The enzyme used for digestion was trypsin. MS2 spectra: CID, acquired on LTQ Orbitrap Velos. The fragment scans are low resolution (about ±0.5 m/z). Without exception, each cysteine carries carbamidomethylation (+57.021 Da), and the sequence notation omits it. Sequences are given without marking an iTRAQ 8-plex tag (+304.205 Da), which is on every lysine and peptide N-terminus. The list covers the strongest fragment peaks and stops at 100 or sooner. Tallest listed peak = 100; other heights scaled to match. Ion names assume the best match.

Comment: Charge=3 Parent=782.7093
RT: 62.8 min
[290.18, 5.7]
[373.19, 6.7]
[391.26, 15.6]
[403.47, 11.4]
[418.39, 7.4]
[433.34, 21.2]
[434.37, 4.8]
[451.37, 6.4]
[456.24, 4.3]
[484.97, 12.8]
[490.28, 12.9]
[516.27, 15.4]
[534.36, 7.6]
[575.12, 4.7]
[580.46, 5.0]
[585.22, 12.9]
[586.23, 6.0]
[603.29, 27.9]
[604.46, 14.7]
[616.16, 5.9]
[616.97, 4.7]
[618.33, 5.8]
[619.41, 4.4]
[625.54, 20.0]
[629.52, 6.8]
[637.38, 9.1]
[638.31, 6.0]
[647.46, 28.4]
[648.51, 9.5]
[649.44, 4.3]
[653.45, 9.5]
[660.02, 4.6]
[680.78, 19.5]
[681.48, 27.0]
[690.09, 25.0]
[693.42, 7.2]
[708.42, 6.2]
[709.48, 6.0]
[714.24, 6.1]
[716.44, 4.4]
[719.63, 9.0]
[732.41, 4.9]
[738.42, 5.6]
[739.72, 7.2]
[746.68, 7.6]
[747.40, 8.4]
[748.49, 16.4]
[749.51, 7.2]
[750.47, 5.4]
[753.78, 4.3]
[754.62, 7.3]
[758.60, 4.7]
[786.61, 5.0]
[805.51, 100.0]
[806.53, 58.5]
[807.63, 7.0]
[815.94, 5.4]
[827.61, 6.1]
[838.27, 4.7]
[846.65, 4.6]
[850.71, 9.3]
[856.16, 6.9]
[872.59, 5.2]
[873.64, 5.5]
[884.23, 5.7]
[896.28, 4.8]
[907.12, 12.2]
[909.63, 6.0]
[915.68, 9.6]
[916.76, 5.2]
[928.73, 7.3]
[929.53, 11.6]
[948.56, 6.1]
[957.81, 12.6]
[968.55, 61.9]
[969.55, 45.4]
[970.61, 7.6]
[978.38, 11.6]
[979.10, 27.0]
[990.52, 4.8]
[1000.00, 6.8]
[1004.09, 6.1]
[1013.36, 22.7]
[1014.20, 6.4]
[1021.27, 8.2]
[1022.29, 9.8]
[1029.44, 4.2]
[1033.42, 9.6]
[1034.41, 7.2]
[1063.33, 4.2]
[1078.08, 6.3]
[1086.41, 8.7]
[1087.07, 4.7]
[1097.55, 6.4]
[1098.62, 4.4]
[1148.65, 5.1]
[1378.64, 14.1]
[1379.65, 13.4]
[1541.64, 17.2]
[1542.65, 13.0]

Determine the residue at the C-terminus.
R = arginine.

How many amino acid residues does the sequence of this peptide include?
It has 17 residues.

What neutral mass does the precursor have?
(m/z − 1.00728) × 3 = 2345.106 Da.

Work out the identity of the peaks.
y3 = 391.26, y4 = 490.28, y5 = 637.38, y6 = 708.42, y7 = 805.51, y7²⁺ = 403.47, y8 = 968.55, y8²⁺ = 484.97, y9 = 1097.55, y14²⁺ = 850.71, y15²⁺ = 907.12, y16²⁺ = 957.81, b1 = 433.34, b2 = 534.36, b3 = 647.46, b5 = 873.64, b7 = 1148.65, b8²⁺ = 625.54, b9 = 1378.64, b9²⁺ = 690.09, b10 = 1541.64, b14²⁺ = 978.38, b15²⁺ = 1022.29, b16²⁺ = 1086.41, y3-H2O = 373.19, b2-H2O = 516.27, b3-H2O = 629.52, b9-H2O²⁺ = 680.78, a4 = 748.49, b1 M+1 = 434.37, b3 M+1 = 648.51, y7 M+1 = 806.53, y8 M+1 = 969.55, y9 M+1 = 1098.62, b9 M+1 = 1379.65, b10 M+1 = 1542.65

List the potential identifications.
1) QTLEPCDTEYPAFVSER: 0.99

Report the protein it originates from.
Voltage-dependent calcium channel subunit alpha-2/delta-3 (Cacna2d3, Q8CFG5, Rattus norvegicus), residues 958 to 974.

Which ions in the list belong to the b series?
b1, b2, b3, b5, b7, b8, b9, b10, b14, b15 and b16.